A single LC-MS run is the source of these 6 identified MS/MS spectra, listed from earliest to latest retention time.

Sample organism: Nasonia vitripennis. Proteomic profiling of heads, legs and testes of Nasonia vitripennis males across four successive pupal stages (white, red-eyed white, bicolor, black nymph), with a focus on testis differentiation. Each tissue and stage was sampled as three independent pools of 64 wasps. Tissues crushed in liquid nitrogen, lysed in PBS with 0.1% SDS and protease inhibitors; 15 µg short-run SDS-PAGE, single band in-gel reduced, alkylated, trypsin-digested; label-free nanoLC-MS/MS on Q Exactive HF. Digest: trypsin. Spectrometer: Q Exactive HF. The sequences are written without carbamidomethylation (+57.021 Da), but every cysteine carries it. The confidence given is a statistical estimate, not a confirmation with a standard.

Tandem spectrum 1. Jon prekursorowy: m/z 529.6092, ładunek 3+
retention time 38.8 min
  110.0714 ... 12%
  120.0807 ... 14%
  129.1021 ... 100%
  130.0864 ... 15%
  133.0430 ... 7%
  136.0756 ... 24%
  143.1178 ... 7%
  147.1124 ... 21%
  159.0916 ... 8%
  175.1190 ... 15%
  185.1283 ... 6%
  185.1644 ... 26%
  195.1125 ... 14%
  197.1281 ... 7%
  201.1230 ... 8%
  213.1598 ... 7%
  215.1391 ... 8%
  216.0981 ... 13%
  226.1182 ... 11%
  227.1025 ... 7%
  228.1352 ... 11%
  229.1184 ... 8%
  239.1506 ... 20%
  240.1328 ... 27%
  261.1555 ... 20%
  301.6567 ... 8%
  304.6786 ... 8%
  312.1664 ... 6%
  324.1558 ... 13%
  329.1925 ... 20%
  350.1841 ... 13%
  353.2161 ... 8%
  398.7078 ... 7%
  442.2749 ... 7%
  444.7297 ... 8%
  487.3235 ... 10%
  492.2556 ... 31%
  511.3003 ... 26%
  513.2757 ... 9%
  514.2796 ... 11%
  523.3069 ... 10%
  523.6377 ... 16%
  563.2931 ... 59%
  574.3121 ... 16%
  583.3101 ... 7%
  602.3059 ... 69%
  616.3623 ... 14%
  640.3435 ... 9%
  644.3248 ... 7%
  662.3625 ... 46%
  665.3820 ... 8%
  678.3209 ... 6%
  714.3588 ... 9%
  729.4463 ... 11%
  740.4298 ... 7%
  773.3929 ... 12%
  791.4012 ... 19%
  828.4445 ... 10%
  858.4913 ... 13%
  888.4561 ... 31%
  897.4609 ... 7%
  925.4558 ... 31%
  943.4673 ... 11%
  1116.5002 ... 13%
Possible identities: {"ARLTCPPEVAYGPR": 0.99}
Annotation:
  110.0714 ... 12% [?]
  120.0807 ... 14% [?]
  129.1021 ... 100% [?]
  130.0864 ... 15% [?]
  133.0430 ... 7% [imm C(cam)]
  136.0756 ... 24% [imm Y]
  143.1178 ... 7% [?]
  147.1124 ... 21% [?]
  159.0916 ... 8% [?]
  175.1190 ... 15% [y1]
  185.1283 ... 6% [?]
  185.1644 ... 26% [?]
  195.1125 ... 14% [?]
  197.1281 ... 7% [?]
  201.1230 ... 8% [?]
  213.1598 ... 7% [?]
  215.1391 ... 8% [?]
  216.0981 ... 13% [?]
  226.1182 ... 11% [?]
  227.1025 ... 7% [?]
  228.1352 ... 11% [?]
  229.1184 ... 8% [?]
  239.1506 ... 20% [?]
  240.1328 ... 27% [?]
  261.1555 ... 20% [?]
  301.6567 ... 8% [b5^2]
  304.6786 ... 8% [?]
  312.1664 ... 6% [y3-NH3]
  324.1558 ... 13% [internal-PPE]
  329.1925 ... 20% [y3]
  350.1841 ... 13% [b6^2]
  353.2161 ... 8% [?]
  398.7078 ... 7% [b7^2]
  442.2749 ... 7% [b4]
  444.7297 ... 8% [y8^2]
  487.3235 ... 10% [?]
  492.2556 ... 31% [y4]
  511.3003 ... 26% [?]
  513.2757 ... 9% [?]
  514.2796 ... 11% [?]
  523.3069 ... 10% [?]
  523.6377 ... 16% [?]
  563.2931 ... 59% [y5]
  574.3121 ... 16% [a5]
  583.3101 ... 7% [?]
  602.3059 ... 69% [b5]
  616.3623 ... 14% [?]
  640.3435 ... 9% [?]
  644.3248 ... 7% [?]
  662.3625 ... 46% [y6]
  665.3820 ... 8% [?]
  678.3209 ... 6% [?]
  714.3588 ... 9% [?]
  729.4463 ... 11% [?]
  740.4298 ... 7% [?]
  773.3929 ... 12% [y7-H2O]
  791.4012 ... 19% [y7]
  828.4445 ... 10% [?]
  858.4913 ... 13% [?]
  888.4561 ... 31% [y8]
  897.4609 ... 7% [a8]
  925.4558 ... 31% [b8]
  943.4673 ... 11% [?]
  1116.5002 ... 13% [?]

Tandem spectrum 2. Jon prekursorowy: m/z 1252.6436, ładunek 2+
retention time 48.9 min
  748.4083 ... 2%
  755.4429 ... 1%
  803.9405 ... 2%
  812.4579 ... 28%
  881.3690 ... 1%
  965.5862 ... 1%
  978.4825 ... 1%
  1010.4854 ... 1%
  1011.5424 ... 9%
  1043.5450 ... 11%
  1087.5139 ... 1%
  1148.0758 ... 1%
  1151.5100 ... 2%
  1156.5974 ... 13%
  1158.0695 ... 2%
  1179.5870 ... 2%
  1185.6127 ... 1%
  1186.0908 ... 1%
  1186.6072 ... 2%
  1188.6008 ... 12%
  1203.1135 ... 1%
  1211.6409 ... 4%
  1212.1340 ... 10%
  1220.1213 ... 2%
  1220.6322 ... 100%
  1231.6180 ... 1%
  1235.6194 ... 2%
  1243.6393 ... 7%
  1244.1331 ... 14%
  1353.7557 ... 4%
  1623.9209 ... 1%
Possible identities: {"VFGDSLM(ox)DNRPAGYPLNRPIQK": 0.90}
Annotation:
  748.4083 ... 2% [?]
  755.4429 ... 1% [y6]
  803.9405 ... 2% [y14-NH3^2]
  812.4579 ... 28% [y14^2]
  881.3690 ... 1% [b8]
  965.5862 ... 1% [y8]
  978.4825 ... 1% [?]
  1010.4854 ... 1% [b18^2]
  1011.5424 ... 9% [y18-CH4SO^2]
  1043.5450 ... 11% [y18^2]
  1087.5139 ... 1% [b10-CH4SO]
  1148.0758 ... 1% [?]
  1151.5100 ... 2% [b10]
  1156.5974 ... 13% [?]
  1158.0695 ... 2% [?]
  1179.5870 ... 2% [b21^2]
  1185.6127 ... 1% [?]
  1186.0908 ... 1% [?]
  1186.6072 ... 2% [?]
  1188.6008 ... 12% [?]
  1203.1135 ... 1% [y21^2]
  1211.6409 ... 4% [?]
  1212.1340 ... 10% [?]
  1220.1213 ... 2% [?]
  1220.6322 ... 100% [prec-CH4SO^2]
  1231.6180 ... 1% [?]
  1235.6194 ... 2% [?]
  1243.6393 ... 7% [prec-H2O^2]
  1244.1331 ... 14% [prec-NH3^2]
  1353.7557 ... 4% [y12]
  1623.9209 ... 1% [y14]

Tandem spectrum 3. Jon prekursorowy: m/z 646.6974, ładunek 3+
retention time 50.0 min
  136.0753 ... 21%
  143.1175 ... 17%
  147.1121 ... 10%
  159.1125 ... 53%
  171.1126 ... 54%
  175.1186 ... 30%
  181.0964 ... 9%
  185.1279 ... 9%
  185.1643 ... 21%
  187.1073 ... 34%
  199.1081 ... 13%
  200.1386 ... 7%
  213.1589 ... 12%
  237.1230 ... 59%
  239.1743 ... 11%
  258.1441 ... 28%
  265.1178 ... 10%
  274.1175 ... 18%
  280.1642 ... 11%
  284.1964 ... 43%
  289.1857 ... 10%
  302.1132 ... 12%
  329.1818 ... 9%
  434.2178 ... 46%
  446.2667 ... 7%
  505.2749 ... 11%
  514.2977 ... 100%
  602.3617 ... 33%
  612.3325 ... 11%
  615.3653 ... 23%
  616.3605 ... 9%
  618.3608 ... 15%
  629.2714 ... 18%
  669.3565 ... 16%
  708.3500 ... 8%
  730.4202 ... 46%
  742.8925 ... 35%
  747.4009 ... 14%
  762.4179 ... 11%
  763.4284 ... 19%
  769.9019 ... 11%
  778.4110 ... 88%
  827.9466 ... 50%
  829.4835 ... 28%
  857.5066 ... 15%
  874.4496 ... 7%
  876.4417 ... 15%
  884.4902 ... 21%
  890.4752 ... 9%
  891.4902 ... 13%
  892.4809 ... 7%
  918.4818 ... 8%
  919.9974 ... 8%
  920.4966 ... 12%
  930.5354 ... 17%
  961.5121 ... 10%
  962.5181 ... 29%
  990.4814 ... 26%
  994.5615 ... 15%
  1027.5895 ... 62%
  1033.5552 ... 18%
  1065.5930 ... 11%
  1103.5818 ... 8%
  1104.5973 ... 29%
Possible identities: {"VALVAFNSAAHNKPMLVR": 0.99}
Annotation:
  136.0753 ... 21% [?]
  143.1175 ... 17% [a2]
  147.1121 ... 10% [?]
  159.1125 ... 53% [?]
  171.1126 ... 54% [b2]
  175.1186 ... 30% [y1]
  181.0964 ... 9% [?]
  185.1279 ... 9% [?]
  185.1643 ... 21% [?]
  187.1073 ... 34% [?]
  199.1081 ... 13% [?]
  200.1386 ... 7% [?]
  213.1589 ... 12% [?]
  237.1230 ... 59% [?]
  239.1743 ... 11% [?]
  258.1441 ... 28% [?]
  265.1178 ... 10% [?]
  274.1175 ... 18% [?]
  280.1642 ... 11% [?]
  284.1964 ... 43% [b3]
  289.1857 ... 10% [?]
  302.1132 ... 12% [?]
  329.1818 ... 9% [?]
  434.2178 ... 46% [?]
  446.2667 ... 7% [?]
  505.2749 ... 11% [?]
  514.2977 ... 100% [?]
  602.3617 ... 33% [?]
  612.3325 ... 11% [y11^2]
  615.3653 ... 23% [y5]
  616.3605 ... 9% [?]
  618.3608 ... 15% [?]
  629.2714 ... 18% [?]
  669.3565 ... 16% [y12^2]
  708.3500 ... 8% [?]
  730.4202 ... 46% [?]
  742.8925 ... 35% [y13^2]
  747.4009 ... 14% [?]
  762.4179 ... 11% [?]
  763.4284 ... 19% [?]
  769.9019 ... 11% [y14-NH3^2]
  778.4110 ... 88% [y14^2]
  827.9466 ... 50% [y15^2]
  829.4835 ... 28% [?]
  857.5066 ... 15% [y7]
  874.4496 ... 7% [?]
  876.4417 ... 15% [?]
  884.4902 ... 21% [y16^2]
  890.4752 ... 9% [?]
  891.4902 ... 13% [?]
  892.4809 ... 7% [?]
  918.4818 ... 8% [?]
  919.9974 ... 8% [y17^2]
  920.4966 ... 12% [y17^2 13C]
  930.5354 ... 17% [?]
  961.5121 ... 10% [?]
  962.5181 ... 29% [?]
  990.4814 ... 26% [?]
  994.5615 ... 15% [y8]
  1027.5895 ... 62% [?]
  1033.5552 ... 18% [?]
  1065.5930 ... 11% [y9]
  1103.5818 ... 8% [?]
  1104.5973 ... 29% [?]
Probably co-isolated: TYPTVQGVSIAR, charge 2, m/z 646.36; its peaks: 265.1178 [b2], 602.3617 [y6], 730.4202 [y7], 829.4835 [y8], 930.5354 [y9], 1027.5895 [y10]

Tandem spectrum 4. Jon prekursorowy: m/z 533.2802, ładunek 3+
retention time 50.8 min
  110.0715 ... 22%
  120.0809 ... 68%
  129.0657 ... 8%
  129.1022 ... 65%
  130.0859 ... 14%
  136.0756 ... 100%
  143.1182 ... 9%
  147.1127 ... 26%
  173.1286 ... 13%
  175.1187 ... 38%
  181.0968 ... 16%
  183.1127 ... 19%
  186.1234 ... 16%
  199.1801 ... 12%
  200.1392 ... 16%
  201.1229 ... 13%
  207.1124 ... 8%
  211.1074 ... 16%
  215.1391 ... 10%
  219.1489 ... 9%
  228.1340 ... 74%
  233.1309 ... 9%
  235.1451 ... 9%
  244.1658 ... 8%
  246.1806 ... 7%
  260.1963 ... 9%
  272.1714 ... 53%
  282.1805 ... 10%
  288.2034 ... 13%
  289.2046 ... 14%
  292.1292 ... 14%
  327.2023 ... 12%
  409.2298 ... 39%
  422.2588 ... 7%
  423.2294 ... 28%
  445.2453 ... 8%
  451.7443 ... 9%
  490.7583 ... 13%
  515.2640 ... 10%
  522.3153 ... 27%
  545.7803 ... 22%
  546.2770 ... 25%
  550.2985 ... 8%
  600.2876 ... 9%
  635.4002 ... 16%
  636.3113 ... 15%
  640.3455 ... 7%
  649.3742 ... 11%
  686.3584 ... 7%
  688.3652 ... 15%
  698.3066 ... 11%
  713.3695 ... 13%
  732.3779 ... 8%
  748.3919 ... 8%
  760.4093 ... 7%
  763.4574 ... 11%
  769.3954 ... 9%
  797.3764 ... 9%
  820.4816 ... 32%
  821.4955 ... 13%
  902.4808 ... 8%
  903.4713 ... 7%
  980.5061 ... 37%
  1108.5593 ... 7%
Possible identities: {"LNVYQCGGALIHPR": 0.99}
Annotation:
  110.0715 ... 22% [imm H]
  120.0809 ... 68% [?]
  129.0657 ... 8% [internal-GA]
  129.1022 ... 65% [?]
  130.0859 ... 14% [?]
  136.0756 ... 100% [imm Y]
  143.1182 ... 9% [?]
  147.1127 ... 26% [?]
  173.1286 ... 13% [?]
  175.1187 ... 38% [y1]
  181.0968 ... 16% [?]
  183.1127 ... 19% [?]
  186.1234 ... 16% [?]
  199.1801 ... 12% [?]
  200.1392 ... 16% [a2]
  201.1229 ... 13% [?]
  207.1124 ... 8% [?]
  211.1074 ... 16% [b2-NH3]
  215.1391 ... 10% [?]
  219.1489 ... 9% [?]
  228.1340 ... 74% [b2]
  233.1309 ... 9% [?]
  235.1451 ... 9% [?]
  244.1658 ... 8% [?]
  246.1806 ... 7% [?]
  260.1963 ... 9% [?]
  272.1714 ... 53% [y2]
  282.1805 ... 10% [?]
  288.2034 ... 13% [?]
  289.2046 ... 14% [?]
  292.1292 ... 14% [internal-YQ]
  327.2023 ... 12% [b3]
  409.2298 ... 39% [y3]
  422.2588 ... 7% [?]
  423.2294 ... 28% [?]
  445.2453 ... 8% [?]
  451.7443 ... 9% [?]
  490.7583 ... 13% [y9^2]
  515.2640 ... 10% [?]
  522.3153 ... 27% [y4]
  545.7803 ... 22% [?]
  546.2770 ... 25% [y10-NH3^2]
  550.2985 ... 8% [?]
  600.2876 ... 9% [?]
  635.4002 ... 16% [y5]
  636.3113 ... 15% [?]
  640.3455 ... 7% [?]
  649.3742 ... 11% [?]
  686.3584 ... 7% [?]
  688.3652 ... 15% [?]
  698.3066 ... 11% [?]
  713.3695 ... 13% [?]
  732.3779 ... 8% [?]
  748.3919 ... 8% [?]
  760.4093 ... 7% [?]
  763.4574 ... 11% [y7]
  769.3954 ... 9% [?]
  797.3764 ... 9% [?]
  820.4816 ... 32% [y8]
  821.4955 ... 13% [?]
  902.4808 ... 8% [?]
  903.4713 ... 7% [?]
  980.5061 ... 37% [y9]
  1108.5593 ... 7% [y10]

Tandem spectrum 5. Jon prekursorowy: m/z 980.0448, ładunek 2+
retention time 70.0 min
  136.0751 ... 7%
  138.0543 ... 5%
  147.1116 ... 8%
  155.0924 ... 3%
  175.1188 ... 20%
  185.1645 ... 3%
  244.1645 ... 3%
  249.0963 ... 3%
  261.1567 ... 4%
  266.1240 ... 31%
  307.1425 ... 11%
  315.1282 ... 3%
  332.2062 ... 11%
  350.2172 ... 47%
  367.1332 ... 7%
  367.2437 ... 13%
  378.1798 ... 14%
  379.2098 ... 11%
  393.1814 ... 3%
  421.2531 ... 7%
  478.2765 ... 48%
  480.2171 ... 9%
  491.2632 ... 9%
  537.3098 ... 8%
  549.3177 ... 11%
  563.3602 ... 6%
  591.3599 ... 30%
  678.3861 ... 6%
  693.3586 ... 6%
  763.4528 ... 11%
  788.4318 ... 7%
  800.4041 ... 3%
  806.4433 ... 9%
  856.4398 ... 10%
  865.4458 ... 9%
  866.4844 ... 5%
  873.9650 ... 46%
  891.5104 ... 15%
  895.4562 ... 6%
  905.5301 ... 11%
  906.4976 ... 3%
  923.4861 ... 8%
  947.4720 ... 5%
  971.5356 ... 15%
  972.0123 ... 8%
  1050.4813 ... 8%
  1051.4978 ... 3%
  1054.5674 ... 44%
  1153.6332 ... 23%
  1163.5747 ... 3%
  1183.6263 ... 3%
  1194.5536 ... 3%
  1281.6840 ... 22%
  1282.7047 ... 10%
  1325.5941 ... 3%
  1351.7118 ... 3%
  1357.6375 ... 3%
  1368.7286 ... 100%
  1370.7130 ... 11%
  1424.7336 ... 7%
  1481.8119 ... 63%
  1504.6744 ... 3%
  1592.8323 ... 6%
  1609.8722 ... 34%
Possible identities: {"LVHQISQVYQTIQFVR": 0.99}
Annotation:
  136.0751 ... 7% [imm Y]
  138.0543 ... 5% [?]
  147.1116 ... 8% [?]
  155.0924 ... 3% [?]
  175.1188 ... 20% [y1]
  185.1645 ... 3% [a2]
  244.1645 ... 3% [?]
  249.0963 ... 3% [?]
  261.1567 ... 4% [?]
  266.1240 ... 31% [internal-HQ]
  307.1425 ... 11% [?]
  315.1282 ... 3% [?]
  332.2062 ... 11% [b3-H2O]
  350.2172 ... 47% [b3]
  367.1332 ... 7% [?]
  367.2437 ... 13% [?]
  378.1798 ... 14% [?]
  379.2098 ... 11% [internal-HQI]
  393.1814 ... 3% [?]
  421.2531 ... 7% [y3]
  478.2765 ... 48% [b4]
  480.2171 ... 9% [?]
  491.2632 ... 9% [?]
  537.3098 ... 8% [?]
  549.3177 ... 11% [y4]
  563.3602 ... 6% [?]
  591.3599 ... 30% [b5]
  678.3861 ... 6% [b6]
  693.3586 ... 6% [?]
  763.4528 ... 11% [y6]
  788.4318 ... 7% [b7-H2O]
  800.4041 ... 3% [?]
  806.4433 ... 9% [b7]
  856.4398 ... 10% [?]
  865.4458 ... 9% [y14-NH3^2]
  866.4844 ... 5% [?]
  873.9650 ... 46% [y14^2]
  891.5104 ... 15% [y7]
  895.4562 ... 6% [?]
  905.5301 ... 11% [b8]
  906.4976 ... 3% [?]
  923.4861 ... 8% [y15^2]
  947.4720 ... 5% [?]
  971.5356 ... 15% [prec-NH3^2]
  972.0123 ... 8% [?]
  1050.4813 ... 8% [?]
  1051.4978 ... 3% [?]
  1054.5674 ... 44% [y8]
  1153.6332 ... 23% [y9]
  1163.5747 ... 3% [?]
  1183.6263 ... 3% [?]
  1194.5536 ... 3% [?]
  1281.6840 ... 22% [y10]
  1282.7047 ... 10% [?]
  1325.5941 ... 3% [?]
  1351.7118 ... 3% [y11-NH3]
  1357.6375 ... 3% [?]
  1368.7286 ... 100% [y11]
  1370.7130 ... 11% [?]
  1424.7336 ... 7% [?]
  1481.8119 ... 63% [y12]
  1504.6744 ... 3% [?]
  1592.8323 ... 6% [y13-NH3]
  1609.8722 ... 34% [y13]

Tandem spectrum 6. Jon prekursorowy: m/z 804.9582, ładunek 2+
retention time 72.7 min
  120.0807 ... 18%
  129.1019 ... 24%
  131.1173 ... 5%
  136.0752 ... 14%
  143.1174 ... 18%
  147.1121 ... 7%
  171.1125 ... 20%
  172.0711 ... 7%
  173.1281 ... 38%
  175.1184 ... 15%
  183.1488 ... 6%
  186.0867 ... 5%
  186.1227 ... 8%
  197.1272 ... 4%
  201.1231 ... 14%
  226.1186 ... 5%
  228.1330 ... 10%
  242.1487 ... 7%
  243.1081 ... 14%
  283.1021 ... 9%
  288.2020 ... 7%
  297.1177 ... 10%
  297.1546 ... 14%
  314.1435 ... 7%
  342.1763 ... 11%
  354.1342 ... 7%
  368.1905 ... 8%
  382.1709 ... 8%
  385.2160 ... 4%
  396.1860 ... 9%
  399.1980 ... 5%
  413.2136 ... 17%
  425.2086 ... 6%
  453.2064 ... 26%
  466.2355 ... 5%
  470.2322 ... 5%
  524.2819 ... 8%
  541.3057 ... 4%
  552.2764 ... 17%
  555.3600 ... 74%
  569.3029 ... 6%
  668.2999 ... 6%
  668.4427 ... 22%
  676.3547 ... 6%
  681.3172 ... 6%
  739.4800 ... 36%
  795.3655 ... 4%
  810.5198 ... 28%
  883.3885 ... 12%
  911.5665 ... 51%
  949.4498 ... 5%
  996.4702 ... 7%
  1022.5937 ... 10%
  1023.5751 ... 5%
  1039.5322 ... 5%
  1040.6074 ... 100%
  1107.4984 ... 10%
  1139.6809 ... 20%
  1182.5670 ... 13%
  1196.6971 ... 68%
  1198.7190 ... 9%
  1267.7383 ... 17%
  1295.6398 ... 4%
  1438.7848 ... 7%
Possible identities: {"AVGNAGVETAALPGLLR": 0.99}
Annotation:
  120.0807 ... 18% [?]
  129.1019 ... 24% [?]
  131.1173 ... 5% [?]
  136.0752 ... 14% [?]
  143.1174 ... 18% [a2]
  147.1121 ... 7% [?]
  171.1125 ... 20% [b2]
  172.0711 ... 7% [internal-GN]
  173.1281 ... 38% [?]
  175.1184 ... 15% [y1]
  183.1488 ... 6% [?]
  186.0867 ... 5% [internal-NA]
  186.1227 ... 8% [?]
  197.1272 ... 4% [?]
  201.1231 ... 14% [?]
  226.1186 ... 5% [?]
  228.1330 ... 10% [b3]
  242.1487 ... 7% [?]
  243.1081 ... 14% [internal-GNA]
  283.1021 ... 9% [?]
  288.2020 ... 7% [y2]
  297.1177 ... 10% [?]
  297.1546 ... 14% [?]
  314.1435 ... 7% [?]
  342.1763 ... 11% [b4]
  354.1342 ... 7% [?]
  368.1905 ... 8% [?]
  382.1709 ... 8% [?]
  385.2160 ... 4% [a5]
  396.1860 ... 9% [b5-NH3]
  399.1980 ... 5% [?]
  413.2136 ... 17% [b5]
  425.2086 ... 6% [?]
  453.2064 ... 26% [b6-NH3]
  466.2355 ... 5% [?]
  470.2322 ... 5% [b6]
  524.2819 ... 8% [?]
  541.3057 ... 4% [a7]
  552.2764 ... 17% [b7-NH3]
  555.3600 ... 74% [y5]
  569.3029 ... 6% [b7]
  668.2999 ... 6% [?]
  668.4427 ... 22% [y6]
  676.3547 ... 6% [?]
  681.3172 ... 6% [b8-NH3]
  739.4800 ... 36% [y7]
  795.3655 ... 4% [?]
  810.5198 ... 28% [y8]
  883.3885 ... 12% [?]
  911.5665 ... 51% [y9]
  949.4498 ... 5% [?]
  996.4702 ... 7% [?]
  1022.5937 ... 10% [y10-H2O]
  1023.5751 ... 5% [y10-NH3]
  1039.5322 ... 5% [?]
  1040.6074 ... 100% [y10]
  1107.4984 ... 10% [?]
  1139.6809 ... 20% [y11]
  1182.5670 ... 13% [?]
  1196.6971 ... 68% [y12]
  1198.7190 ... 9% [?]
  1267.7383 ... 17% [y13]
  1295.6398 ... 4% [?]
  1438.7848 ... 7% [?]